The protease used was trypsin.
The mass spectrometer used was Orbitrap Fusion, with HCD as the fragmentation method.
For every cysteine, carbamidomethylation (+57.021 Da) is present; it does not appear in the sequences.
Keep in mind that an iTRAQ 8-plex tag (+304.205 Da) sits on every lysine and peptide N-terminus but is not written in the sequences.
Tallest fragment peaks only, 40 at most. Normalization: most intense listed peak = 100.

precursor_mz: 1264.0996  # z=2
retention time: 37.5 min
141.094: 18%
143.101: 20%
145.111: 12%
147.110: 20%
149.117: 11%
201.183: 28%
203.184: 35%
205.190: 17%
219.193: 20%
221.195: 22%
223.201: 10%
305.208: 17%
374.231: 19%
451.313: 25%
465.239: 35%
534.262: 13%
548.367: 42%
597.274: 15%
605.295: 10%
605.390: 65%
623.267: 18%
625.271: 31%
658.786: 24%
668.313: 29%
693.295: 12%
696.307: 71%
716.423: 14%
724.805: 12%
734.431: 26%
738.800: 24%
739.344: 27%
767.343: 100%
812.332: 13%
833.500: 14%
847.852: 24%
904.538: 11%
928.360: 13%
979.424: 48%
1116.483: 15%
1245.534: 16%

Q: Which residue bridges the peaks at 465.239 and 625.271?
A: The gap amounts to 160.032; the matching residue is cysteine (C) with carbamidomethylation at residue mass 160.031.

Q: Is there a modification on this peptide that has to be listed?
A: Modifications to report: none.

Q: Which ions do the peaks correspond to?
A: {"y1": 451.313, "b1": 465.239, "y2": 548.367, "a2": 597.274, "y3": 605.390, "b8^2": 623.267, "b2": 625.271, "b9^2": 658.786, "a3": 668.313, "b3": 696.307, "y4-H2O": 716.423, "y4": 734.431, "b10^2": 738.800, "b4": 767.343, "b11^2": 812.332, "y5": 833.500, "b12^2": 847.852, "y6": 904.538, "b6": 979.424, "b7": 1116.483, "b8": 1245.534}

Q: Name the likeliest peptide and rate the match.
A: CCAAPDHEACFAVEGPK
How sure: 0.99

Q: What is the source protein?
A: Albumin (ALB, P08835), residues 581 to 597 (other genes whose proteins hold it: 19).

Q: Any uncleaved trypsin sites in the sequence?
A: Missed cleavages: none.

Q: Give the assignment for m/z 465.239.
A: The ion at m/z 465.239 is b1, corresponding to the first residue (C), charge 1+.

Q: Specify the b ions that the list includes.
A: b1, b2, b3, b4, b6, b7, b8, b9, b10, b11 and b12.